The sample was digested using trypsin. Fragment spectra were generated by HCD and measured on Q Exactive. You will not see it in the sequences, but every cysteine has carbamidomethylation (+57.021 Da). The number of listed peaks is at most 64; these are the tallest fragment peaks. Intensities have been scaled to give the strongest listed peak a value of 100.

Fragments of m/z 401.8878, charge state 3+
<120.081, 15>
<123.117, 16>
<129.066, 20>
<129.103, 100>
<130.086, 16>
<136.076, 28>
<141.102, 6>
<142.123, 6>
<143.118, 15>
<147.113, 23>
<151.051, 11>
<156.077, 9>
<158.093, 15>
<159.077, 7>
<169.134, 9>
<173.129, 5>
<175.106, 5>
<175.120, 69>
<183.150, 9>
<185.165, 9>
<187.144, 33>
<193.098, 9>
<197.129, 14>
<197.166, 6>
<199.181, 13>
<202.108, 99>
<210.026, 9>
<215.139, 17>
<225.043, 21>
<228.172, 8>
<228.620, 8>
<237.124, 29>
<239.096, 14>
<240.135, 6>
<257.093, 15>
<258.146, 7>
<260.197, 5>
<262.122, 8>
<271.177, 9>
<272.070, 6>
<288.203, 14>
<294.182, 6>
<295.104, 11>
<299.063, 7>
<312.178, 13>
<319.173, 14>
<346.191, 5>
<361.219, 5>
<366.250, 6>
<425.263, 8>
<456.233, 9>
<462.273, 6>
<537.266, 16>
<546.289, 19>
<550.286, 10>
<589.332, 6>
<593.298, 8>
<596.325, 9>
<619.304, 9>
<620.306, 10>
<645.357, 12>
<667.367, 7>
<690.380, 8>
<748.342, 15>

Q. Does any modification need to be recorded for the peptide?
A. No, there is none to report.

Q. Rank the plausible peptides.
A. KITIEYHGSR
Est. probability: 99%

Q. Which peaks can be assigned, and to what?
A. 175.120: y1+, 136.076: immonium Y, 158.093: y1-NH3+, 748.342: y6+, 319.173: y3+, 619.304: y5+, 456.233: y4+, 228.620: y4++